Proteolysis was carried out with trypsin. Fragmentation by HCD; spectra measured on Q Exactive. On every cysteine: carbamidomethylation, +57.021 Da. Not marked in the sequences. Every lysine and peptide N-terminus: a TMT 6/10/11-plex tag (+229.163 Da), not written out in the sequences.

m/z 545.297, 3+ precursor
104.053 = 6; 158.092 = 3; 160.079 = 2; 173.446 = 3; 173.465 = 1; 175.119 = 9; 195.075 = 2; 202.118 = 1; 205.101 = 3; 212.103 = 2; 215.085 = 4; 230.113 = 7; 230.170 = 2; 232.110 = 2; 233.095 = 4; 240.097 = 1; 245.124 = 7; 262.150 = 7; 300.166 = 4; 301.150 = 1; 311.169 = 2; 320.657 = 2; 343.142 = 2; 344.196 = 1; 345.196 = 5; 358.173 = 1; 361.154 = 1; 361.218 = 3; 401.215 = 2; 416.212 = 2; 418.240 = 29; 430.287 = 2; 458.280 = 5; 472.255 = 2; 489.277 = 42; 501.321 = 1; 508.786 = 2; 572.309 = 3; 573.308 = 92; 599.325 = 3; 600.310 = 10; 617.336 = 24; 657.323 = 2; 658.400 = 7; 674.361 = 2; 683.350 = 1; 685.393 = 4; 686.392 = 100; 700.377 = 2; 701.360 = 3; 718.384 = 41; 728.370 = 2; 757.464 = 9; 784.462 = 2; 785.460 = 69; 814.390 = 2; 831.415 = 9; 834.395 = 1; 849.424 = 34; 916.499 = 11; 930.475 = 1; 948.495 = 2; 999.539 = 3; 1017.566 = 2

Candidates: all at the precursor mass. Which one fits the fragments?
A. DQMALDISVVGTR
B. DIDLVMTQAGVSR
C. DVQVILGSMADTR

B, which is DIDLVMTQAGVSR.

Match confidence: 99%
Assigned peaks:
104.053: M immonium
158.092: y1-NH3
175.119: y1
202.118: internal TQ-CO
205.101: internal MT-CO
212.103: internal TQ-H2O
215.085: internal MT-H2O
230.113: internal TQ
230.170: whole tag
233.095: internal MT
245.124: y2-NH3
262.150: y2
300.166: y6-H2O²⁺
301.150: internal TQA
343.142: internal MTQ-H2O
344.196: y3-NH3
345.196: b1
358.173: internal TQAG
361.154: internal MTQ
361.218: y3
401.215: y4-NH3
416.212: y8-H2O²⁺
418.240: y4
430.287: a2
458.280: b2
472.255: y5-NH3
489.277: y5
573.308: b3
599.325: y6-H2O
600.310: y6-NH3
617.336: y6
658.400: a4
686.392: b4
700.377: y7-H2O
701.360: y7-NH3
718.384: y7
757.464: a5
785.460: b5
831.415: y8-H2O
849.424: y8
916.499: b6
930.475: y9-H2O
948.495: y9
999.539: b7-H2O